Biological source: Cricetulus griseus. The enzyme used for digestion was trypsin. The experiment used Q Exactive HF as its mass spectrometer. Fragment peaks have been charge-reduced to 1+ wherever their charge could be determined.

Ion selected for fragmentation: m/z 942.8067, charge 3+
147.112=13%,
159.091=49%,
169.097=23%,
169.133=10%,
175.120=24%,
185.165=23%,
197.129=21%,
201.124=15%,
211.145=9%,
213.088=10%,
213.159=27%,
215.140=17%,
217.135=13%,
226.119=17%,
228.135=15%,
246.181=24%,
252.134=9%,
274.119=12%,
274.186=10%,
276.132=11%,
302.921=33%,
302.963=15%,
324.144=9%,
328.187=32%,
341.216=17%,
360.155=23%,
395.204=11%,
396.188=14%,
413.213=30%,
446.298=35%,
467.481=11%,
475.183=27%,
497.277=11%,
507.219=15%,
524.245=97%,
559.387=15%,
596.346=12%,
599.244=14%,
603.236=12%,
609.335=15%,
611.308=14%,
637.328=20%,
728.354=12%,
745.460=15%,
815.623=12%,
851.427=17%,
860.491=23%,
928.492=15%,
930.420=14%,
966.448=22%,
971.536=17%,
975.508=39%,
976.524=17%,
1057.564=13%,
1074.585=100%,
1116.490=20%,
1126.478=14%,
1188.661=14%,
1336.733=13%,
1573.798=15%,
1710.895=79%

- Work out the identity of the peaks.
  147.112 y1 +K | 246.181 y2 +V | 446.298 y4 +SL | 559.387 y5 +L | 745.460 y6 +W | 860.491 y7 +D | 975.508 y8 +D | 1074.585 y9 +V | 1710.895 y15 | 213.159 b2 +VL | 328.187 b3 +D | 611.308 b5 +WP | 1116.490 b10 | 215.140 y4-17^2 | 1057.564 y9-17 | 185.165 a2 | 169.097 internal AP | 201.124 internal LS | 226.119 internal GAP | 341.216 internal QIV | 360.155 internal PFD | 396.188 internal PPSN | 475.183 internal PFDD | 524.245 internal PPSNQ | 603.236 internal PFDDGA | 637.328 internal PPSNQI | 159.091 Imm-W

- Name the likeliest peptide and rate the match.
  VLDWPFDDGAPPSNQIVDDWLSLVK
Confidence in the match: firm
Alternative assignments: none in contention

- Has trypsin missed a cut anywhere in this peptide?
  None present.

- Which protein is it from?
  protein-tyrosine-phosphatase (Ptp4a1, A0A8C2N686), residues 65 to 89; number of other genes with the same peptide: 3.